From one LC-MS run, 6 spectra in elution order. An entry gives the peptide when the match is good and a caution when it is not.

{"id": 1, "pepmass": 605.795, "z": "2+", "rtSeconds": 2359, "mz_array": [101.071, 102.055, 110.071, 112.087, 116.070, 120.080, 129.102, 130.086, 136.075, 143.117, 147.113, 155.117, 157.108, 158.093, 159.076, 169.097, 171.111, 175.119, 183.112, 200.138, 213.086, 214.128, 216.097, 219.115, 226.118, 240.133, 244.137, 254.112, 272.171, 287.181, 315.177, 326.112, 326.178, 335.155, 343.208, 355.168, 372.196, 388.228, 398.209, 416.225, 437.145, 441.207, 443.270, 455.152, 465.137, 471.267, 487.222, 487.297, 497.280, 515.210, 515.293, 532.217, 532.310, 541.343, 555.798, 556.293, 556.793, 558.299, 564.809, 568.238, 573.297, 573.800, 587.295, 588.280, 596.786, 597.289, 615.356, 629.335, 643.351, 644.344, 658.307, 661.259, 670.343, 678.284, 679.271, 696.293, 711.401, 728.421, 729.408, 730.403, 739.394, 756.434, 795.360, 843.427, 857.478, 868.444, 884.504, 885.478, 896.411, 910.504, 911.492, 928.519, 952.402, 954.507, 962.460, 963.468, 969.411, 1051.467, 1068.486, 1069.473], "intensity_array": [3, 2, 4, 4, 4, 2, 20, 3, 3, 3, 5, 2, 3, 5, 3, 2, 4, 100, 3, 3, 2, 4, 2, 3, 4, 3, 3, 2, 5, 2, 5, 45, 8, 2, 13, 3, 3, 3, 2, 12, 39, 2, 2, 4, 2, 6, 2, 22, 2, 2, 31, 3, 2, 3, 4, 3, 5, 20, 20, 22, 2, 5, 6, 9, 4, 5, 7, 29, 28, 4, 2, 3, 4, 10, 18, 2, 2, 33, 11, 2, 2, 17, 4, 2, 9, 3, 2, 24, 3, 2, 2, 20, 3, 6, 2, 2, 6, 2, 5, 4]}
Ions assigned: 175.119 -> y1 +R | 326.112 -> y2 +C(+47.98) | 455.152 -> y3 +E | 568.238 -> y4 +L | 696.293 -> y5 +Q | 795.360 -> y6 +V | 896.411 -> y7 +T | 214.128 -> b2 +RG | 315.177 -> b3 +T | 416.225 -> b4 +T | 515.293 -> b5 +V | 643.351 -> b6 +Q | 756.434 -> b7 +L | 885.478 -> b8 +E | 157.108 -> y1-H2O | 158.093 -> y1-NH3 | 437.145 -> y3-H2O | 678.284 -> y5-H2O | 679.271 -> y5-NH3 | 398.209 -> b4-H2O | 497.280 -> b5-H2O | 868.444 -> b8-NH3 | 287.181 -> a3 | 388.228 -> a4 | 487.297 -> a5 | 615.356 -> a6 | 857.478 -> a8 | 596.786 -> p-H2O^2 | 159.076 -> GT internal | 101.071 -> immonium Q | 102.055 -> immonium E | 112.087 -> immonium R-NH3 | 597.289 -> p-H2O^2 13C
Matches:
- RGTTVQLEC(+47.98)R 90%
Matched intensity: 56%

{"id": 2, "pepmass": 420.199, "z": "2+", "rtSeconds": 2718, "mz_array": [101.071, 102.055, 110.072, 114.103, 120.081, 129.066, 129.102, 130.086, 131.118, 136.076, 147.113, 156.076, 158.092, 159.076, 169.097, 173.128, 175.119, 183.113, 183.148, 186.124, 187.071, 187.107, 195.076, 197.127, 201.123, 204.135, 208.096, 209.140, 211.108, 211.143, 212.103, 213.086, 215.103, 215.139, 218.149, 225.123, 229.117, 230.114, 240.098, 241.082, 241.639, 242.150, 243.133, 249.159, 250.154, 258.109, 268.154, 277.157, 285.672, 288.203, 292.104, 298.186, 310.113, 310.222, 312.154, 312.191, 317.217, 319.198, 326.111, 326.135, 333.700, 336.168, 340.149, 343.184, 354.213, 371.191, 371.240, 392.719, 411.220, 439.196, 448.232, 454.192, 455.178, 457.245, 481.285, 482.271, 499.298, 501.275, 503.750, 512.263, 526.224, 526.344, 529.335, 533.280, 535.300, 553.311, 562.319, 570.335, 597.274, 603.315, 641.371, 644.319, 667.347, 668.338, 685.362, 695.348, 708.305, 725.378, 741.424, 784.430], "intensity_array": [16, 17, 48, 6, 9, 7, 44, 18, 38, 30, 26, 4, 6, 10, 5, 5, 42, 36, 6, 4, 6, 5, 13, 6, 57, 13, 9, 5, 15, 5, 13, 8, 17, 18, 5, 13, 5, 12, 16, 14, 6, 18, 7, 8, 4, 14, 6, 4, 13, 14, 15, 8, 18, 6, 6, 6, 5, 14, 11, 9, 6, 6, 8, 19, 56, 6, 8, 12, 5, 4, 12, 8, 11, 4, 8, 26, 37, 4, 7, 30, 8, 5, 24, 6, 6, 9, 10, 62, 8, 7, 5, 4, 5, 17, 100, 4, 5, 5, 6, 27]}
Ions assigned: 175.119 -> y1 +R | 326.111 -> y2 +C(+47.98) | 439.196 -> y3 +L | 526.224 -> y4 +S | 597.274 -> y5 +A | 243.133 -> b2 +IE | 158.092 -> y1-NH3 | 708.305 -> y6-H2O | 225.123 -> b2-H2O | 215.139 -> a2 | 102.055 -> immonium E
Matches:
- IEASLC(+47.98)R 40%

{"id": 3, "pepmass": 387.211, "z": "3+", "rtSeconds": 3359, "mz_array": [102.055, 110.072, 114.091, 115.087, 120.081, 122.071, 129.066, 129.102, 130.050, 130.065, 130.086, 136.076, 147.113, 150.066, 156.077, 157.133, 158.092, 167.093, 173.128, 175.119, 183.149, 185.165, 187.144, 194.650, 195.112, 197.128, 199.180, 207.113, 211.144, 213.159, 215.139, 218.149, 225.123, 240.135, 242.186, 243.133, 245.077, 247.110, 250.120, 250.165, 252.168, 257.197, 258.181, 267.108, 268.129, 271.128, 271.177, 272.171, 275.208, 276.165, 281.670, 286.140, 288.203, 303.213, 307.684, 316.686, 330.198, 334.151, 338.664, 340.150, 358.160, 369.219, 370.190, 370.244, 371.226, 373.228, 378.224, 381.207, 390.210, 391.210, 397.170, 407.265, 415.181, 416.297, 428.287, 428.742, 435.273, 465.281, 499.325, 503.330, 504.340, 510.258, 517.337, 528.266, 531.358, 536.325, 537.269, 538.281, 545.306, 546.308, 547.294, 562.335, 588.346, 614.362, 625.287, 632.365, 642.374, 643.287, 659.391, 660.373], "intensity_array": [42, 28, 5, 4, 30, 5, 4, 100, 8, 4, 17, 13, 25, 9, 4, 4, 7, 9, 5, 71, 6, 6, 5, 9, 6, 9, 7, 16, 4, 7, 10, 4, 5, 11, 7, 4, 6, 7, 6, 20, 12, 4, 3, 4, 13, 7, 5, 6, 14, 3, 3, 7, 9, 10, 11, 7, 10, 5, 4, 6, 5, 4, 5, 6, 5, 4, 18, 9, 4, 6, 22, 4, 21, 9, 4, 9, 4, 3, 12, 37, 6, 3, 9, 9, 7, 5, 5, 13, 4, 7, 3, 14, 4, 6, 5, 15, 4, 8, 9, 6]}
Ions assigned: 147.113 -> y1 +K | 275.208 -> y2 +K | 194.650 -> y3^2 +L | 517.337 -> y4 +E | 632.365 -> y5 +D | 316.686 -> y5^2 | 373.228 -> y6^2 +L | 286.140 -> b2 +(+27.99)-EK | 415.181 -> b3 +E | 528.266 -> b4 +L | 643.287 -> b5 +D | 129.102 -> y1-H2O | 130.086 -> y1-NH3 | 257.197 -> y2-H2O | 258.181 -> y2-NH3 | 499.325 -> y4-H2O | 250.165 -> y4-H2O^2 | 614.362 -> y5-H2O | 307.684 -> y5-H2O^2 | 428.742 -> y7-H2O^2 | 268.129 -> b2-H2O | 397.170 -> b3-H2O | 510.258 -> b4-H2O | 625.287 -> b5-H2O | 130.050 -> a1 | 381.207 -> p-H2O^3 | 340.150 -> ELD-H2O internal | 358.160 -> ELD internal | 102.055 -> immonium E
Matches:
- (+27.99)-EKELDELKK 75%
- EK(+27.99)ELDELKK 10%
These differ only in where the modification sits.

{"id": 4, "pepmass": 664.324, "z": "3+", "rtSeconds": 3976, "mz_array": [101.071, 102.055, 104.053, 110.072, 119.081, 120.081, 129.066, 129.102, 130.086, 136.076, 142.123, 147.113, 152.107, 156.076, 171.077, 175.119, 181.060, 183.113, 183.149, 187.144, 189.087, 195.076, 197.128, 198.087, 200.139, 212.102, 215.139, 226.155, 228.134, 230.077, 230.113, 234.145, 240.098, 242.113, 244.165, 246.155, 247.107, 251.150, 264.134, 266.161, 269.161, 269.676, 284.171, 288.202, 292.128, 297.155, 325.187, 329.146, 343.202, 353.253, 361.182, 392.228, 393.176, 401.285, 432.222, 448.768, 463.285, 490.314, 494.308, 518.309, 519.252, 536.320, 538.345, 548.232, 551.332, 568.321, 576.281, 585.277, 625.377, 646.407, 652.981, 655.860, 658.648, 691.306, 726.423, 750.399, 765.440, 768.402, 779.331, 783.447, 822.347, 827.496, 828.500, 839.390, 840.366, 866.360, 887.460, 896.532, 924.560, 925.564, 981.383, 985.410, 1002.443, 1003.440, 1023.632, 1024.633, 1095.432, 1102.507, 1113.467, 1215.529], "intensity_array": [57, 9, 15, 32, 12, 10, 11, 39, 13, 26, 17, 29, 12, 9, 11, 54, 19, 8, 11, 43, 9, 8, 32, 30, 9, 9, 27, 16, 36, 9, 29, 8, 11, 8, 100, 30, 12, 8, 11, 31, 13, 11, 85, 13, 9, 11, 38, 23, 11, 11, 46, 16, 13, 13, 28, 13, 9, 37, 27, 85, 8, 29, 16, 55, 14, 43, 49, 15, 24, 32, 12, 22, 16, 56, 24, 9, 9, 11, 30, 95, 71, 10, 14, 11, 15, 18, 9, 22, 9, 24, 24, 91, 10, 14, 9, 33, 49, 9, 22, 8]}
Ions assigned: 175.119 -> y1 +R | 288.202 -> y2 +L | 401.285 -> y3 +L | 538.345 -> y4 +H | 269.676 -> y4^2 | 625.377 -> y5 +S | 726.423 -> y6 +T | 783.447 -> y7 +G | 392.228 -> y7^2 | 896.532 -> y8 +L | 448.768 -> y8^2 | 129.066 -> b2 +AG | 779.331 -> b7 | 866.360 -> b8 +S | 981.383 -> b9 +N(+0.98) | 1095.432 -> b10 +N | 765.440 -> y7-H2O | 198.087 -> b3-H2O | 101.071 -> a2 | 658.648 -> p-NH3^3 | 102.055 -> immonium E | 110.072 -> immonium H | 136.076 -> immonium Y
Matches:
- AGSRYEDSN(+0.98)NLGTSHLLR 75%
- AGSRYEDSNN(+0.98)LGTSHLLR 25%
These differ only in where the modification sits.

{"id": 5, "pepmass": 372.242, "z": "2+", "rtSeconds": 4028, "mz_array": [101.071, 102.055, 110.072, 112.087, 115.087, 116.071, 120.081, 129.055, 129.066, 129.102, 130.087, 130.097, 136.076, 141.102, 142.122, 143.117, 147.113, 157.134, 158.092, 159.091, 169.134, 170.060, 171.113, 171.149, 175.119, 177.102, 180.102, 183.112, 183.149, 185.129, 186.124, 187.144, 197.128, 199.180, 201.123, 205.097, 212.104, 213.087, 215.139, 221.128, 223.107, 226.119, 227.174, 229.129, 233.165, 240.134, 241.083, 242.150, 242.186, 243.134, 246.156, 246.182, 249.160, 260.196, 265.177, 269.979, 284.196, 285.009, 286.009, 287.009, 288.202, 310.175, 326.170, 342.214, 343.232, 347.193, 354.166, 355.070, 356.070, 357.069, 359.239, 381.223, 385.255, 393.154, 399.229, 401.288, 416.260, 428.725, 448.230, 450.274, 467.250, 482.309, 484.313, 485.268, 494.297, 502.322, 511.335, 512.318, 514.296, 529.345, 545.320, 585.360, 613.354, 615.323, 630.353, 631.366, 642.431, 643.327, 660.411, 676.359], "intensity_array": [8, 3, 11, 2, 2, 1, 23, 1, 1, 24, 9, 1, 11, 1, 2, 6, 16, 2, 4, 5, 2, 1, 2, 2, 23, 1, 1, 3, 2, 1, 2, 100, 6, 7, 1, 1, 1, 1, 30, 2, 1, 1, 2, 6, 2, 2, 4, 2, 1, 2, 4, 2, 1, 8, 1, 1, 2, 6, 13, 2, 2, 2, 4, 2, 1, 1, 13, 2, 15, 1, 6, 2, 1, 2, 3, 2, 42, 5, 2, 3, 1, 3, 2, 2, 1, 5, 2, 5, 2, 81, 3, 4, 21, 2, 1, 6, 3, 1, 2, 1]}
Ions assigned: 175.119 -> y1 +R | 246.156 -> y2 +A | 359.239 -> y3 +L | 416.260 -> y4 +G | 529.345 -> y5 +I | 265.177 -> y5^2 | 642.431 -> y6 +L | 215.139 -> b2 +TL | 158.092 -> y1-NH3 | 229.129 -> y2-NH3 | 342.214 -> y3-NH3 | 512.318 -> y5-NH3 | 197.128 -> b2-H2O | 187.144 -> a2 | 143.117 -> IG-CO internal | 157.134 -> LA-CO internal | 171.113 -> IG internal | 185.129 -> LA internal | 199.180 -> LI-CO internal | 227.174 -> LI internal | 242.150 -> GLA internal | 284.196 -> LIG internal | 112.087 -> immonium R-NH3
Matches:
- TLIGLAR 90%
Matched intensity: 52%

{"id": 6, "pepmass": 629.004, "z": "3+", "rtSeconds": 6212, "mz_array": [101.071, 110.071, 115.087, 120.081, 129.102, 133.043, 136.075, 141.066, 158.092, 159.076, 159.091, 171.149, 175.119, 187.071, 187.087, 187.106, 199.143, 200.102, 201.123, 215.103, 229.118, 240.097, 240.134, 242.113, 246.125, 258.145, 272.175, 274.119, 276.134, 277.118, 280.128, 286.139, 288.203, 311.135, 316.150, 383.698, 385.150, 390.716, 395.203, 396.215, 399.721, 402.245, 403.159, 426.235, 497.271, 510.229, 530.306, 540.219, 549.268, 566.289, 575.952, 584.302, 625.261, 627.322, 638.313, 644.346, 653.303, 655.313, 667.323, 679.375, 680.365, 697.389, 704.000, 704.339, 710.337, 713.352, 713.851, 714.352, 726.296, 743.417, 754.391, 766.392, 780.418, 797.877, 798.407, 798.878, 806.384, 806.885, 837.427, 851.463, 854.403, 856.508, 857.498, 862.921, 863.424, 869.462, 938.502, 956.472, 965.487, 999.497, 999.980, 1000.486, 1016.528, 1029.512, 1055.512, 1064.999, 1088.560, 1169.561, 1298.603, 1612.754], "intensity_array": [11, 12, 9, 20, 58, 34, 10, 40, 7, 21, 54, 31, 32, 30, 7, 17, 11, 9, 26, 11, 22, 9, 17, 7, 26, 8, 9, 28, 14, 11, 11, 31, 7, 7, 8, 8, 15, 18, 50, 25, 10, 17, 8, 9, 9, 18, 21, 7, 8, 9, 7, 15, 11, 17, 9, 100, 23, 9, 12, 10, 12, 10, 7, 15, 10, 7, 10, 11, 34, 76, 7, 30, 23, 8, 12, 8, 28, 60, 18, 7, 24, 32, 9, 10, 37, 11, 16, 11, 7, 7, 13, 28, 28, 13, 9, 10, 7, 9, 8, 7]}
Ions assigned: 175.119 -> y1 +R | 288.203 -> y2 +L | 402.245 -> y3 +N | 530.306 -> y4 +Q | 644.346 -> y5 +N | 743.417 -> y6 +V | 856.508 -> y7 +L | 1016.528 -> y8 +C(+57.02) | 497.271 -> b5 | 584.302 -> b6 +S | 697.389 -> b7 +L | 399.721 -> b8^2 +T | 869.462 -> b9 +A | 1029.512 -> b10 +C(+57.02) | 158.092 -> y1-NH3 | 627.322 -> y5-NH3 | 999.497 -> y8-NH3 | 280.128 -> b3-NH3 | 240.134 -> b5-H2O^2 | 566.289 -> b6-H2O | 679.375 -> b7-H2O | 680.365 -> b7-NH3 | 780.418 -> b8-H2O | 390.716 -> b8-H2O^2 | 851.463 -> b9-H2O | 426.235 -> b9-H2O^2 | 141.066 -> a2 | 101.071 -> immonium Q | 133.043 -> immonium C(cam)
Matches:
- GQ(-17.03)KVTSLTAC(+57.02)LVNQNLR 70%

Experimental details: Sample species: Mus musculus. The sample: genotype: wild type; material: forebrain; extract: integral membrane fraction (carbonate-extracted); time: adult. Cleavage enzyme: trypsin.